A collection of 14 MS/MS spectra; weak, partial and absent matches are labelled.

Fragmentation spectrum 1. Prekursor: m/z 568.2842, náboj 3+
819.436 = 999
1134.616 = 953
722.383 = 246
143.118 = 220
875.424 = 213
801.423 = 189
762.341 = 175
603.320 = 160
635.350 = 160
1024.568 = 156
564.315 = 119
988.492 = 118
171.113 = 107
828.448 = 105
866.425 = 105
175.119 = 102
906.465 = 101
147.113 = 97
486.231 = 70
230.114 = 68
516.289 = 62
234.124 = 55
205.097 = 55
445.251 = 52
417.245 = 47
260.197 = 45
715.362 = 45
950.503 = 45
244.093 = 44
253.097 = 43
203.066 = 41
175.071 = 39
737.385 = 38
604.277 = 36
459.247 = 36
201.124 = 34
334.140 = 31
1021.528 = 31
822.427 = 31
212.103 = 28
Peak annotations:
m/z 143.118: a(2)
m/z 171.113: b(2)
m/z 175.119: y(1)
m/z 212.103: int. PN
m/z 230.114: int. TQ
m/z 244.093: int. NE
m/z 417.245: y(3)
m/z 564.315: y(4)
m/z 635.350: y(5)
m/z 722.383: y(6)
m/z 801.423: y(7)-H2O
m/z 819.436: y(7)
m/z 906.465: y(8)
Best match: GITQGPNESPSAFLER
Certainty: near certain
Other candidates: n/a
Elemental formula: C73H115N21O26 | Calculated mass: 1701.8322 Da | Explained intensity: 46%

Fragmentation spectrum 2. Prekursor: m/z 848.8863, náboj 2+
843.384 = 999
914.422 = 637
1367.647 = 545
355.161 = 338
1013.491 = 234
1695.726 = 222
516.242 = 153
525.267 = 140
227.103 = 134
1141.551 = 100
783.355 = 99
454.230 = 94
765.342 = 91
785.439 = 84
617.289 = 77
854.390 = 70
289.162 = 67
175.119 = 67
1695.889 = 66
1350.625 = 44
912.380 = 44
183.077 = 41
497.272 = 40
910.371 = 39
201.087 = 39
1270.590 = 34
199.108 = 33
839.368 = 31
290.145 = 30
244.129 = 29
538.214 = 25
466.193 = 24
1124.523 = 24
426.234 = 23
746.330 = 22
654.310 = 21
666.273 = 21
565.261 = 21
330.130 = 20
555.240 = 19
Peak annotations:
m/z 175.119: y(1)
m/z 183.077: b(2)-H2O
m/z 199.108: int. TP
m/z 201.087: b(2)
m/z 227.103: int. EP
m/z 290.145: y(2)
m/z 330.130: b(3)
m/z 355.161: int. PEQ
m/z 454.230: int. PEQV
m/z 516.242: y(4)
m/z 525.267: int. PEQVA
m/z 538.214: b(5)-H2O
m/z 617.289: y(5)
m/z 666.273: b(6)-H2O
m/z 746.330: y(6)
m/z 765.342: b(7)-H2O
m/z 783.355: b(7)
m/z 843.384: y(7)
m/z 854.390: b(8)
m/z 914.422: y(8)
m/z 1013.491: y(9)
m/z 1124.523: y(10)-NH3
m/z 1141.551: y(10)
m/z 1270.590: y(11)
m/z 1350.625: y(12)-NH3
m/z 1367.647: y(12)
Best match: EAEPEQVAPETPEDR
Certainty: near certain
Other candidates: n/a
Elemental formula: C70H109N19O30 | Calculated mass: 1695.7588 Da | Explained intensity: 85% | Protein match: DNA (cytosine-5)-methyltransferase 1 (Dnmt1, P13864) | Protein's organism: Mus musculus

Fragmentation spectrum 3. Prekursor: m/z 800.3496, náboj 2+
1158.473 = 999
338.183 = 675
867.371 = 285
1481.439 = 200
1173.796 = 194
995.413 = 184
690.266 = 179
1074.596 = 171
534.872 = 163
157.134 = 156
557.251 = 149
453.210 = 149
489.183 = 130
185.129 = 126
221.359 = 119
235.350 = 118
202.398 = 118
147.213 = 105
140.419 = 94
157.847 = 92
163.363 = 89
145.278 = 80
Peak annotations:
m/z 157.134: a(2)
m/z 185.129: b(2)
m/z 338.183: y(2)
m/z 453.210: y(3)
m/z 995.413: y(7)
m/z 1158.473: y(8)
Best match: IAEQYESYYDYR
Certainty: very likely
Other candidates: n/a
Elemental formula: C73H98N16O25 | Calculated mass: 1598.6889 Da | Explained intensity: 50% | Protein match: Dedicator of cytokinesis protein 4 (Dock4, P59764) | Protein's organism: Mus musculus

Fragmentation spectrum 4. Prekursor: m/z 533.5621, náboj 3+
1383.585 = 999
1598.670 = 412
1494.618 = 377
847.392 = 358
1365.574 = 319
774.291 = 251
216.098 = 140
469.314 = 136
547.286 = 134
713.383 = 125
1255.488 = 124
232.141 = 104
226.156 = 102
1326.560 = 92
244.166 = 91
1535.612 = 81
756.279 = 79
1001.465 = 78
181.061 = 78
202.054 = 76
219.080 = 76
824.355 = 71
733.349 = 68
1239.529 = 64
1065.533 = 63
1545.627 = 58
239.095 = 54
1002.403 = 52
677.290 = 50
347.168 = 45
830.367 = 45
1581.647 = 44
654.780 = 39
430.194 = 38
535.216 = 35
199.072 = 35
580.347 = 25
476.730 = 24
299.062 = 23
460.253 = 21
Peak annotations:
m/z 199.072: b(2)-NH3
m/z 216.098: b(2)
m/z 430.194: b(4)
m/z 1365.574: y(12)-H2O
m/z 1383.585: y(12)
m/z 1494.618: y(13)-NH3
m/z 1598.670: precursor
Best match: SQVDGPSEHEDQDR
Certainty: toss-up
Other candidates: n/a

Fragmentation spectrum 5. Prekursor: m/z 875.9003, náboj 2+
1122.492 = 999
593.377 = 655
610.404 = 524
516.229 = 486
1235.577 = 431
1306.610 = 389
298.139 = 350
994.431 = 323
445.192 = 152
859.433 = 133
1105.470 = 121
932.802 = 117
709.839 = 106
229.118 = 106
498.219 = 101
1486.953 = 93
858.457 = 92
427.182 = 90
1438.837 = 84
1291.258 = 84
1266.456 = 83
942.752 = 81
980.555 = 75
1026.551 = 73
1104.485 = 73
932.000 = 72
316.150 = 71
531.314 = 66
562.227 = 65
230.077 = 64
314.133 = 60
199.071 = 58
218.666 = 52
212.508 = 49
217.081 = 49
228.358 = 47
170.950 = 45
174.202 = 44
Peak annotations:
m/z 199.071: b(2)-H2O
m/z 217.081: b(2)
m/z 229.118: int. VE
m/z 298.139: b(3)-H2O
m/z 316.150: b(3)
m/z 427.182: b(4)-H2O
m/z 445.192: b(4)
m/z 498.219: b(5)-H2O
m/z 516.229: b(5)
m/z 994.431: y(9)
m/z 1104.485: y(10)-H2O
m/z 1105.470: y(10)-NH3
m/z 1122.492: y(10)
m/z 1235.577: y(11)
m/z 1306.610: y(12)
Best match: DTVEAIQEEETSSQGK
Certainty: very likely
Other candidates: n/a
Elemental formula: C70H115N19O33 | Calculated mass: 1749.7905 Da | Explained intensity: 58% | Protein match: Dedicator of cytokinesis protein 11 (Dock11, A2AF47) | Protein's organism: Mus musculus

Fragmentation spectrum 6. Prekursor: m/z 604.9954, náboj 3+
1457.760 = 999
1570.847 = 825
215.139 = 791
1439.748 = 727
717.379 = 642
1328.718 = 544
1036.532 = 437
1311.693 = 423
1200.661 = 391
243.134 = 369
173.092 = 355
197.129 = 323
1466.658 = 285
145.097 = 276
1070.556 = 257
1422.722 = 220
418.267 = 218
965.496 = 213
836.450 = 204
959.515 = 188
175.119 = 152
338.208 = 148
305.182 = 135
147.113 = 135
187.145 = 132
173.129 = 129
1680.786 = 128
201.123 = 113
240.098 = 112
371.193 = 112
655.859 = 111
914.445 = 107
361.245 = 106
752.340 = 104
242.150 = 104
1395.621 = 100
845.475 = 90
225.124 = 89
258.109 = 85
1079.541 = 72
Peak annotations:
m/z 147.113: y(1)
m/z 201.123: y(4)-NH3++
m/z 215.139: a(2)
m/z 225.124: b(2)-H2O
m/z 240.098: int. EQ-H2O
m/z 242.150: int. QL
m/z 243.134: b(2)
m/z 258.109: int. EQ
m/z 305.182: y(3)
m/z 338.208: b(3)-H2O
m/z 371.193: int. IEQ
m/z 418.267: y(4)
m/z 655.859: y(12)-H2O++
m/z 717.379: y(7)
m/z 836.450: b(7)-H2O
m/z 845.475: y(8)
m/z 959.515: y(9)
m/z 1070.556: y(10)-NH3
m/z 1200.661: y(11)
m/z 1311.693: y(12)-NH3
m/z 1328.718: y(12)
m/z 1439.748: y(13)-H2O
m/z 1457.760: y(13)
m/z 1570.847: y(14)
Best match: ELIEQLQNKPSDLGTK
Certainty: near certain
Other candidates: n/a
Elemental formula: C78H133N21O28 | Calculated mass: 1811.9629 Da | Explained intensity: 71% | Protein match: Stress-induced-phosphoprotein 1 (Stip1, Q60864) | Protein's organism: Mus musculus

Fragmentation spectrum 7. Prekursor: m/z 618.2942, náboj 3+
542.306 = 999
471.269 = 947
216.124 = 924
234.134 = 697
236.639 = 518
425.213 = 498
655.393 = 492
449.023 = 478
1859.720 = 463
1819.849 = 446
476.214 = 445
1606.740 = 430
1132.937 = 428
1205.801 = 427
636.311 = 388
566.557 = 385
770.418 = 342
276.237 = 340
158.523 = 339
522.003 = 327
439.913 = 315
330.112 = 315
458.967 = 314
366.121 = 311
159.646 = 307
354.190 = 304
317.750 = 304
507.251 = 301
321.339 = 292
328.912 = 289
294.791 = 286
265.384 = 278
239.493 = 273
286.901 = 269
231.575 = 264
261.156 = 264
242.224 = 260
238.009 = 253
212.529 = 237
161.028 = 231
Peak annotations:
m/z 425.213: b(4)
m/z 471.269: y(4)
m/z 542.306: y(5)
m/z 655.393: y(6)
m/z 770.418: y(7)
Best match: HSSLPTESDEDIAPAQR
Certainty: very likely
Other candidates: n/a
Elemental formula: C76H121N23O31 | Calculated mass: 1851.8599 Da | Explained intensity: 21% | Protein match: AP-3 complex subunit delta-1 (Ap3d1, O54774) | Protein's organism: Mus musculus

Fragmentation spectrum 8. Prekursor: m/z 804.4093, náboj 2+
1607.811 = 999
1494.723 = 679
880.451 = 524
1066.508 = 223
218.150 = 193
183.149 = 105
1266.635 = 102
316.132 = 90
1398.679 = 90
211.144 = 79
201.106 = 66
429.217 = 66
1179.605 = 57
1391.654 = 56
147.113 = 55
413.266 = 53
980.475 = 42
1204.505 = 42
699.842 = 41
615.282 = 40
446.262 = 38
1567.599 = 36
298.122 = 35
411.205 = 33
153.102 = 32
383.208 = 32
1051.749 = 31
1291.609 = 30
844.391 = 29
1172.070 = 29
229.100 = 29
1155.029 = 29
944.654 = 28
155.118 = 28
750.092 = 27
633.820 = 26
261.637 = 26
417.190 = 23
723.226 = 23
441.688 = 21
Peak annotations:
m/z 147.113: y(1)
m/z 183.149: a(2)
m/z 201.106: int. PM-CO
m/z 211.144: b(2)
m/z 218.150: y(2)
m/z 229.100: int. PM
m/z 298.122: int. PMS-H2O
m/z 316.132: int. PMS
m/z 411.205: b(4)-H2O
m/z 429.217: b(4)
m/z 446.262: y(4)
m/z 615.282: int. PMSLGE
m/z 633.820: y(12)++
m/z 880.451: y(8)
m/z 1066.508: y(10)
m/z 1179.605: y(11)
m/z 1266.635: y(12)
m/z 1494.723: y(14)
m/z 1607.811: precursor
Best match: IPMSLGEPHAELDAK
Certainty: near certain
Other candidates: n/a
Elemental formula: C70H114N18O23S | Calculated mass: 1606.8025 Da | Explained intensity: 82% | Protein match: PIH1 domain-containing protein 1 (Pih1d1, Q9CQJ2) | Protein's organism: Mus musculus

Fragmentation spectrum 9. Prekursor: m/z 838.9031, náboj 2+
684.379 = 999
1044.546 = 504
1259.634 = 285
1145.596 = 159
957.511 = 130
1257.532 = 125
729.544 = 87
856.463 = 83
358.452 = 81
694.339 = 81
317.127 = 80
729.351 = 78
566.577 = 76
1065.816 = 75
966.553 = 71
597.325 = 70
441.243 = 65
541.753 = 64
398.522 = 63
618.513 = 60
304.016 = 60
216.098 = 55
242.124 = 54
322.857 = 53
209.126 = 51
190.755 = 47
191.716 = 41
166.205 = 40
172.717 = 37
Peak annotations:
m/z 216.098: int. NT
m/z 317.127: b(3)
m/z 684.379: y(6)
m/z 729.351: y(14)-NH3++
m/z 856.463: y(8)
m/z 957.511: y(9)
m/z 1044.546: y(10)
m/z 1145.596: y(11)
m/z 1259.634: y(12)
Best match: MANTNTSTATPQGQVR
Certainty: very likely
Other candidates: n/a
Elemental formula: C66H113N23O26S | Calculated mass: 1675.7948 Da | Explained intensity: 65% | Protein match: E1A-binding protein p400 (Ep400, Q8CHI8) | Protein's organism: Mus musculus

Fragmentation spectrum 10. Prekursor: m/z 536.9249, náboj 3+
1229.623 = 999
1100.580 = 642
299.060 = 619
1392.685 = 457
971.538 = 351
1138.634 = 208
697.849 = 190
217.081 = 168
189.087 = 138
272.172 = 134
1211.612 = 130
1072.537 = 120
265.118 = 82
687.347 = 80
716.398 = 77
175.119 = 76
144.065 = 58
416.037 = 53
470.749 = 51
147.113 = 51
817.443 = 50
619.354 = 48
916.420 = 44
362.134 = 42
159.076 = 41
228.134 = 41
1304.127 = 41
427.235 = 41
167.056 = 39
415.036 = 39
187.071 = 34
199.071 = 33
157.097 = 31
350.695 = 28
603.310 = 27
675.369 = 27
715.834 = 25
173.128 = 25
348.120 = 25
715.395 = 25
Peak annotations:
m/z 159.076: int. TG
m/z 175.119: y(1)
m/z 189.087: a(2)
m/z 199.071: b(2)-H2O
m/z 217.081: b(2)
m/z 265.118: int. TY
m/z 350.695: y(6)++
m/z 362.134: b(3)-H2O
m/z 427.235: y(8)-NH3++
m/z 971.538: y(9)
m/z 1100.580: y(10)
m/z 1211.612: y(11)-H2O
m/z 1229.623: y(11)
m/z 1392.685: y(12)
Best match: DTYEETGLQGRPSR
Certainty: very likely
Other candidates: n/a
Elemental formula: C66H105N21O26 | Calculated mass: 1607.7540 Da | Explained intensity: 60% | Protein match: Ribonuclease P protein subunit p40 (Rpp40, Q8R1F9) | Protein's organism: Mus musculus

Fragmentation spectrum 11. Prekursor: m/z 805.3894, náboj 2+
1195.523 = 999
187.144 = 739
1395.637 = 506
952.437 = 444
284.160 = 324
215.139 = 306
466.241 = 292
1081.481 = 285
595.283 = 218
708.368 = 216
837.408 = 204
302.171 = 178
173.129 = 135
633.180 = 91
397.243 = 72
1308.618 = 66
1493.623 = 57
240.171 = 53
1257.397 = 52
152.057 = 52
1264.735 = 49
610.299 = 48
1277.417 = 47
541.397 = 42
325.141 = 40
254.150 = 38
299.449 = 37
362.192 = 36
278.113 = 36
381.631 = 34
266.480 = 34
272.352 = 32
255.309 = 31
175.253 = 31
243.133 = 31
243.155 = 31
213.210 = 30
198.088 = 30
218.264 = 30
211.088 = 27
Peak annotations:
m/z 187.144: a(2)
m/z 215.139: b(2)
m/z 243.133: int. EI
m/z 284.160: b(3)-H2O
m/z 302.171: b(3)
m/z 397.243: b(4)-H2O
m/z 466.241: y(4)
m/z 595.283: y(5)
m/z 708.368: y(6)
m/z 837.408: y(7)
m/z 952.437: y(8)
m/z 1081.481: y(9)
m/z 1195.523: y(10)
m/z 1308.618: y(11)
m/z 1395.637: y(12)
Best match: TLSINEDEIEGSFR
Certainty: near certain
Other candidates: n/a
Elemental formula: C68H108N18O27 | Calculated mass: 1608.7631 Da | Explained intensity: 81% | Protein match: Liprin-beta-2 (Ppfibp2, O35711) | Protein's organism: Mus musculus

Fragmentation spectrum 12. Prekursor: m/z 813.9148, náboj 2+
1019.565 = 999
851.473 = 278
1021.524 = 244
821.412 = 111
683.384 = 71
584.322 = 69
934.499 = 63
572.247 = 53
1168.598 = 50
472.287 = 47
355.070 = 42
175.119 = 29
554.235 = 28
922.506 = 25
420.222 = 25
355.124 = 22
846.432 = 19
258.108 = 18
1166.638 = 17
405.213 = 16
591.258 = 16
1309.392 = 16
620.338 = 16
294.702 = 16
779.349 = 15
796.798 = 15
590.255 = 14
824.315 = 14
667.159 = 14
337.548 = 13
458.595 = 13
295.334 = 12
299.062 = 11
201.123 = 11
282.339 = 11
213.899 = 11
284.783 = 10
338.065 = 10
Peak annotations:
m/z 175.119: y(1)
m/z 201.123: int. SL
m/z 472.287: y(4)
m/z 590.255: b(7)-H2O
m/z 683.384: y(6)
m/z 851.473: y(8)
m/z 922.506: y(9)
m/z 1019.565: y(10)
m/z 1166.638: y(11)
Best match: AGSTGSFPAPAPNPSLR
Certainty: very likely
Other candidates: n/a
Elemental formula: C71H111N21O23 | Calculated mass: 1625.8162 Da | Explained intensity: 61% | Protein match: SURP and G-patch domain-containing protein 1 (Sugp1, Q8CH02) | Protein's organism: Mus musculus

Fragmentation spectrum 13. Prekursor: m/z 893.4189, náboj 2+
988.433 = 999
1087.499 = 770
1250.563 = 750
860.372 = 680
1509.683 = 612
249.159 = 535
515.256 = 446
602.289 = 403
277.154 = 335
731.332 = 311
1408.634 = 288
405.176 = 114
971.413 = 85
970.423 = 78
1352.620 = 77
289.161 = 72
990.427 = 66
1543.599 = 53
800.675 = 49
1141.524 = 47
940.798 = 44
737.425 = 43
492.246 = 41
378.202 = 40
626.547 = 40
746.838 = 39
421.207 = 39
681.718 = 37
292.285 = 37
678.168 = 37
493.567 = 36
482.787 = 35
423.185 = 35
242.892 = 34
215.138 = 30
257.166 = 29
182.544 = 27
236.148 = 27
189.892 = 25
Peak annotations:
m/z 215.138: int. LT
m/z 249.159: a(2)
m/z 277.154: b(2)
m/z 289.161: y(3)
m/z 378.202: b(3)
m/z 421.207: int. GTYV
m/z 423.185: int. TGTY
m/z 492.246: int. TYVQ
m/z 515.256: y(5)
m/z 602.289: y(6)
m/z 731.332: y(7)
m/z 860.372: y(8)
m/z 970.423: y(9)-H2O
m/z 971.413: y(9)-NH3
m/z 988.433: y(9)
m/z 1087.499: y(10)
m/z 1250.563: y(11)
m/z 1408.634: y(13)
m/z 1509.683: y(14)
Best match: YLTGTYVQEESPEGGR
Certainty: near certain
Other candidates: n/a
Elemental formula: C77H116N20O29 | Calculated mass: 1784.8217 Da | Explained intensity: 88%

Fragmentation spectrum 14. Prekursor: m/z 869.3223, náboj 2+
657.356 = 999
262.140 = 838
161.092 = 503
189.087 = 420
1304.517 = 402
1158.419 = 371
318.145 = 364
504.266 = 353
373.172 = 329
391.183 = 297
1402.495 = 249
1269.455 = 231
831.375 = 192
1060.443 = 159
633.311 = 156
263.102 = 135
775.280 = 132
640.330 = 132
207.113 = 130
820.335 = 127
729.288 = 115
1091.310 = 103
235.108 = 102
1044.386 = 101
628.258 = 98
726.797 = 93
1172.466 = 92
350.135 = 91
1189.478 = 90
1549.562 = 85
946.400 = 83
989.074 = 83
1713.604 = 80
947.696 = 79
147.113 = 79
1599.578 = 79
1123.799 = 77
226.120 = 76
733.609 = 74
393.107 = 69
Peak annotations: -
Best match: unknown

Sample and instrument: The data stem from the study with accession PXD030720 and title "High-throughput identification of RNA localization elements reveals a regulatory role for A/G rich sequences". The sample was obtained from Mus musculus. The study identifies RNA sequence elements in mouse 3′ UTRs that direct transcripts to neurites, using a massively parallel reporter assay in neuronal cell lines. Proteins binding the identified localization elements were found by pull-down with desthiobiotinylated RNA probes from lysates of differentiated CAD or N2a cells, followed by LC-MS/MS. Protease: trypsin. MS used: Q Exactive HF. Fragment peaks have been charge-reduced to 1+ wherever their charge could be determined.